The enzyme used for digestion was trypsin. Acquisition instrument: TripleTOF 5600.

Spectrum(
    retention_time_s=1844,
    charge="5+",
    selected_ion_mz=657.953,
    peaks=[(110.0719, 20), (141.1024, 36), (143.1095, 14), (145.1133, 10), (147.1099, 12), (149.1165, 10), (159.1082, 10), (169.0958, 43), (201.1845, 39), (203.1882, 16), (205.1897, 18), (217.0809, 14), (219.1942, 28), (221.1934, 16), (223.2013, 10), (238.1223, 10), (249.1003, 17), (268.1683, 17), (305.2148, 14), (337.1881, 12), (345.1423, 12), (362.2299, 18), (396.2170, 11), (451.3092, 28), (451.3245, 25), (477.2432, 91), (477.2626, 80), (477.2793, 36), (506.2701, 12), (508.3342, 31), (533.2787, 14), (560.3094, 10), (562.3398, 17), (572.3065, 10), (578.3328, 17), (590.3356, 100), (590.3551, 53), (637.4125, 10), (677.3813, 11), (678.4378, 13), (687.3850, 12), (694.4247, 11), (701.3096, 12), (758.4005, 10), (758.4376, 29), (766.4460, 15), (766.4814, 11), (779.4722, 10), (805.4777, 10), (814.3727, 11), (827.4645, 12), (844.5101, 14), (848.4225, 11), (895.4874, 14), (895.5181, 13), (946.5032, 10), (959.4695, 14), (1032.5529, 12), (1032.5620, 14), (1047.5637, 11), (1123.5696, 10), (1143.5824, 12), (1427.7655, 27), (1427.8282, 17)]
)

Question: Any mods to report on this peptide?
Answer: Yes. To be listed: an iTRAQ 8-plex tag on the N-terminus and an iTRAQ 8-plex tag on K27.

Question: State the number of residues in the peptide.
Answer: Peptide length = 27 residues.

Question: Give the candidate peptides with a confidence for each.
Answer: (itraq8)-GDIPASTTAGDTLSVPAPAVQHEESVK(itraq8)
How sure: 0.99

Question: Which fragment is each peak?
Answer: 110.0719 imm(H) | 362.2299 b1 | 396.2170 internal-PAVQ | 451.3245 y1 | 477.2626 b2 | 533.2787 internal-PAVQH | 562.3398 a3 | 572.3065 y7-NH3²⁺ | 590.3356 b3 | 637.4125 y3 | 687.3850 b4 | 758.4376 b5 | 766.4460 y4 | 827.4645 b6-H2O | 895.5181 y5 | 946.5032 b7 | 1032.5620 y6 | 1047.5637 b8 | 1143.5824 y7-NH3 | 1427.7655 y10

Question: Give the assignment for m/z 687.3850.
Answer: m/z 687.3850 is identified as b4, representing the first 4 residues (GDIP), charge 1+.

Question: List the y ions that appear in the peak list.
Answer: y1, y3, y4, y5, y6 and y10.